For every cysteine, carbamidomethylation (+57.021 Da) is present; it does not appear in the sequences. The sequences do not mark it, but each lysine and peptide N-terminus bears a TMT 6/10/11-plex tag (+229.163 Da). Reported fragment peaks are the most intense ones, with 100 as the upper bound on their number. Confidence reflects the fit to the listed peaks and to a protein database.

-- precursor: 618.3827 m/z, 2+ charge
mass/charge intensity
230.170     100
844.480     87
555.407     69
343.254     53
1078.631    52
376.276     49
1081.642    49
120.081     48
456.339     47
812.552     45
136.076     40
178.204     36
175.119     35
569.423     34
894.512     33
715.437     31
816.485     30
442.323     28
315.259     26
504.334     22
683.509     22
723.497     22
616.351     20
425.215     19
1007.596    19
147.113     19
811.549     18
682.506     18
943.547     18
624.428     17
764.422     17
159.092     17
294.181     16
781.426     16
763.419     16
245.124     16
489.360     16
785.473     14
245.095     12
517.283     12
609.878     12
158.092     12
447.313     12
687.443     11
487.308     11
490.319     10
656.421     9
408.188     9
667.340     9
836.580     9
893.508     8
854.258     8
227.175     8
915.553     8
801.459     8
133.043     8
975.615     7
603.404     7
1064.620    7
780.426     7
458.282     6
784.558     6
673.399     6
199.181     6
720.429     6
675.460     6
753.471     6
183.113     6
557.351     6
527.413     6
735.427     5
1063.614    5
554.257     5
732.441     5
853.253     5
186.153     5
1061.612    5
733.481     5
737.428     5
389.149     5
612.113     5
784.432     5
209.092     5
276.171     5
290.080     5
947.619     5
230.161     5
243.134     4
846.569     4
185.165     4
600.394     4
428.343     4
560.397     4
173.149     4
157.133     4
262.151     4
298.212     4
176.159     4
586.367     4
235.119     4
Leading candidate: LLILEYSR
Reliability: 0.99
Modified residues: only the fixed ones
Error: +1.6 ppm
Matched intensity: 28%
Bonds covered: 7 of 7
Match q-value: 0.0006
From protein: Nardilysin (Nrdc, Q8BHG1)
Interpreted peaks: y1 175.119 | y2 262.151 | y3 425.215 | y4 554.257 | y5 667.340 | y6 780.426 | y7 893.508 | b1 343.254 | b2 456.339 | b3 569.423 | b4 682.506 | b5 811.549 | y1-17 158.092 | y2-17 245.124 | y3-17 408.188 | a1 315.259 | a2 428.343 | imm(Y) 136.076 | tag ion 230.170

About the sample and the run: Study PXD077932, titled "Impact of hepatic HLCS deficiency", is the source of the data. Sample source (organism): Mus musculus. Conditions of this sample: run type: fraction series; material: liver; genotype: Hlcs floxed; time: 24 h fasted; tmt mix: eGFP-injected control and iCre-injected Hlcs liver knockout; fraction: 12. The proteins had been digested by trypsin. Spectra from Orbitrap Fusion Lumos, fragmentation method HCD.